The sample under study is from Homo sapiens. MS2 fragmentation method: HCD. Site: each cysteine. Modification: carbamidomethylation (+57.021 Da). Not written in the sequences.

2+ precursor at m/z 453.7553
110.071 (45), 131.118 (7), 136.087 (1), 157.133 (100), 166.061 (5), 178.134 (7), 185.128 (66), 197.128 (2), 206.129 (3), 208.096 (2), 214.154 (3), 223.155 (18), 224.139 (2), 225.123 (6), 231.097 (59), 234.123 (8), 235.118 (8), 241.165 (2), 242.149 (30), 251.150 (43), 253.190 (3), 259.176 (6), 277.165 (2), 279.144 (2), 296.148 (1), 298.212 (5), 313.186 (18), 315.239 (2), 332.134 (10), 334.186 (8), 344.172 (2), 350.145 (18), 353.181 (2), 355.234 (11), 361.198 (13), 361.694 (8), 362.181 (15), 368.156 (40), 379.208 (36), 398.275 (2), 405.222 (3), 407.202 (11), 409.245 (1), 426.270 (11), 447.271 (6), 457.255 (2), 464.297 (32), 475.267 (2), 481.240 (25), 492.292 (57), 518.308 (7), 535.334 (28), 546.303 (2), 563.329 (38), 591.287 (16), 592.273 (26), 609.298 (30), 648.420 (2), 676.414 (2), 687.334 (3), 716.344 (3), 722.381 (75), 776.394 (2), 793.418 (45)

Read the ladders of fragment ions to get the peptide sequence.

Taking the precursor at m/z 453.7553 with its charge of 2+, we get a neutral mass of 905.496 Da.

Reading from the C-terminal end, the y series starts at water plus a proton (19.018):
y2 231.097: +212.079 = a gap that fits D + P (order open)
y3 368.156: +137.059 = H
y4 481.240: +113.084 = L/I
y5 609.298: +128.058 = Q
y6 722.381: +113.083 = L/I
y7 793.418: +71.037 = A
Interval from the last y ion to the full peptide (MH+): 113.09 = L/I

b ladder from the N-terminus, baseline proton = 1.007:
b2 185.128: +184.121 = a gap that fits A + L/I (order open)
b3 298.212: +113.084 = L/I
b4 426.270: +128.058 = Q
b6 676.414: +250.144 = a gap that fits H + L/I (order open)
Step from the last b ion to MH+ less water: 212.08 = a gap that fits D + P (order open)

The steps fix LALQLH[212.079 Da], where a mass stands for residues that they leave open. Any L could be I.

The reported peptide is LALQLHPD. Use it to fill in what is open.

The gap of 212.079 is PD, calculated 212.080.
Its calculated mass is 905.497 Da, and the precursor gives 905.496.

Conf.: confident
Explained peaks: [(157.133, "a2"), (722.381, "y6"), (185.128, "b2"), (231.097, "y2"), (492.292, "LQLH internal"), (793.418, "y7"), (110.071, "imm. H"), (251.150, "LH internal"), (368.156, "y3"), (379.208, "QLH internal"), (609.298, "y5"), (242.149, "LQ internal"), (592.273, "y5-NH3"), (481.240, "y4"), (223.155, "LH-CO internal"), (350.145, "y3-H2O"), (313.186, "ALQ internal"), (591.287, "y5-H2O"), (355.234, "LQL internal"), (426.270, "b4"), (235.118, "HP internal"), (361.694, "y6^2"), (298.212, "b3"), (214.154, "LQ-CO internal"), (398.275, "a4"), (776.394, "y7-NH3"), (648.420, "a6"), (353.181, "y6-NH3^2"), (676.414, "b6"), (409.245, "b4-NH3"), (296.148, "y5-H2O^2")]